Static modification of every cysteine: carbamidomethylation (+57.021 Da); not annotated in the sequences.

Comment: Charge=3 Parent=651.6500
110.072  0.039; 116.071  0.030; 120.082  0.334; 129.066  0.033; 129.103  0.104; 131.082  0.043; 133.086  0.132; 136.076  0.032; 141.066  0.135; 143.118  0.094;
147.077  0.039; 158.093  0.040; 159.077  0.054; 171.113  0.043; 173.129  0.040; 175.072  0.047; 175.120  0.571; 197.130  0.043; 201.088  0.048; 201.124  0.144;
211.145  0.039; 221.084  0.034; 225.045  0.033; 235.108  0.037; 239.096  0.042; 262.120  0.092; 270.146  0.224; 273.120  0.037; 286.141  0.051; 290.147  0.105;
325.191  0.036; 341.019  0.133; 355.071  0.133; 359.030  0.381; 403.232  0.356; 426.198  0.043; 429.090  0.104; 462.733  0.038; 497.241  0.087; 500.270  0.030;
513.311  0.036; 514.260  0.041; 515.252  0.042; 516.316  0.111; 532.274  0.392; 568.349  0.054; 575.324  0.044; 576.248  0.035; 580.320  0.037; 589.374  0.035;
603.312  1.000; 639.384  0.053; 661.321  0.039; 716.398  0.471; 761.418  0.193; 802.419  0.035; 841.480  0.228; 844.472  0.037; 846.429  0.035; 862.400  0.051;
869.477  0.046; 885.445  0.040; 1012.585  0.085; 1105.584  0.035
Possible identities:
* SSLSSAQADFNQLAELDR selected as M+1 (possible, 55%)
* SSLSSAQADFN(+0.98)QLAELDR (unlikely, 20%)
* SSLSSAQADFNQ(+0.98)LAELDR (unlikely, 10%)
* SSLSSAQ(+0.98)ADFNQLAELDR (unlikely, 5%)
Fragment matches (best match): 175.12 = y1 | 290.15 = y2 | 403.23 = y3 | 532.27 = y4 | 603.31 = y5 | 716.40 = y6 | 175.07 = b2 | 661.32 = b7 | 158.09 = y1-NH3 | 273.12 = y2-NH3 | 514.26 = y4-H2O | 270.15 = b3-H2O | 515.25 = b6-H2O | 147.08 = a2 | 131.08 = internal-SA-CO | 141.07 = internal-SA-H2O | 159.08 = internal-SA | 173.13 = internal-SL-CO | 201.09 = internal-AE | 201.12 = internal-SL | 262.12 = internal-FN | 120.08 = immonium F

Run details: Sample origin: Homo sapiens. Protease: trypsin. Fragmentation mode: HCD.